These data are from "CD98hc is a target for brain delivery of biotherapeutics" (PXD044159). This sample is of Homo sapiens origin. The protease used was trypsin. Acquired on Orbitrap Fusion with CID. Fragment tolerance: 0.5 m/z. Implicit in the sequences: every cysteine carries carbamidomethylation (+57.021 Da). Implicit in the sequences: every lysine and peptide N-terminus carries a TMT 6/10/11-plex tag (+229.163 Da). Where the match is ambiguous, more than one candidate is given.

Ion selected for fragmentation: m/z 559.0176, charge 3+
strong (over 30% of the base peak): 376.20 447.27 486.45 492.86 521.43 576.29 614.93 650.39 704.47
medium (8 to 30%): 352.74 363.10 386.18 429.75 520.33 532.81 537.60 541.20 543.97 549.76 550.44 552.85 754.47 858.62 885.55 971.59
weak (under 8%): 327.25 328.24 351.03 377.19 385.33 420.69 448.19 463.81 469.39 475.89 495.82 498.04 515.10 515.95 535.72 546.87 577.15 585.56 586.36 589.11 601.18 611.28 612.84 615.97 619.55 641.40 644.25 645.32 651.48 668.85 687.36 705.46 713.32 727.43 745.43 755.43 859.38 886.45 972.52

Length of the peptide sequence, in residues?
11 amino acid residues.

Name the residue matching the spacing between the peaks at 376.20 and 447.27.
The spacing comes out at 71.07. That corresponds to alanine (A), residue mass 71.04.

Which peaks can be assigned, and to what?
  376.20 y1
  447.27 y2
  576.29 y3
  704.47 y4
  352.74 y4^2
  745.43 b5
  858.62 b6
  429.75 b6^2
  971.59 b7
  486.45 b7^2
  550.44 b8^2
  614.93 b9^2
  650.39 b10^2
  687.36 y4-NH3
  727.43 b5-H2O
  377.19 y1+i
  448.19 y2+i
  577.15 y3+i
  705.46 y4+i
  972.52 b7+i

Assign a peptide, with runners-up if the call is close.
STILTLIQEAK (0.99)